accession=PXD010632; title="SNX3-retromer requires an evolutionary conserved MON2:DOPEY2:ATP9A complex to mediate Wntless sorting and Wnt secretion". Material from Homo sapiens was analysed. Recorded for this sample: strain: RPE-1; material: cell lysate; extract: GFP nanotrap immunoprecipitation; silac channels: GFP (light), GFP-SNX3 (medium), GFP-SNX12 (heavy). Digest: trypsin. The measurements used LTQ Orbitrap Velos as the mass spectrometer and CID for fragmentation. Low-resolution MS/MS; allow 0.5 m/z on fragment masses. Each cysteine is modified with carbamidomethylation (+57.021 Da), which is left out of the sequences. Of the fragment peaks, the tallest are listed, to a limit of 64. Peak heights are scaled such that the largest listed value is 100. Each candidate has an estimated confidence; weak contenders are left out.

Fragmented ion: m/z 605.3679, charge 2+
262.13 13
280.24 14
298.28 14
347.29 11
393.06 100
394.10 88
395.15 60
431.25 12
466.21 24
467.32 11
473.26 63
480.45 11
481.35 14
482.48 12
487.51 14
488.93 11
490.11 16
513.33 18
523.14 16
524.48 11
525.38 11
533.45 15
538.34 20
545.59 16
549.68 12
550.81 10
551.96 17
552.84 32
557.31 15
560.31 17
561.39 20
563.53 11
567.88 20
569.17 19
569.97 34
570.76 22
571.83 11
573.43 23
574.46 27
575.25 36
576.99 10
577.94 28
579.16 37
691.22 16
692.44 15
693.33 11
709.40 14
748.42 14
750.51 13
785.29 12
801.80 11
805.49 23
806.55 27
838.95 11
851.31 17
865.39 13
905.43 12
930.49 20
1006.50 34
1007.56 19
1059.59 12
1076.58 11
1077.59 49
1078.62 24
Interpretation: K[+4.0251]ATVNLLGEEK[+4.0251], 99%
Modified residues: a SILAC label on K1 and a SILAC label on K11
Chemical formula: C52H84[2H]8N14O18
Error: -0.3 ppm
Share of listed intensity explained: 21%
Backbone bonds with an ion: 8 of 10
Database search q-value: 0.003
Peak labels:
1077.59,y10
579.16,y5
1006.50,y9
806.55,y7
1078.62,y10 iso1
466.21,y4
930.49,b9
1007.56,y9 iso1
280.24,y2
262.13,y2-H2O
905.43,y8
1059.59,b10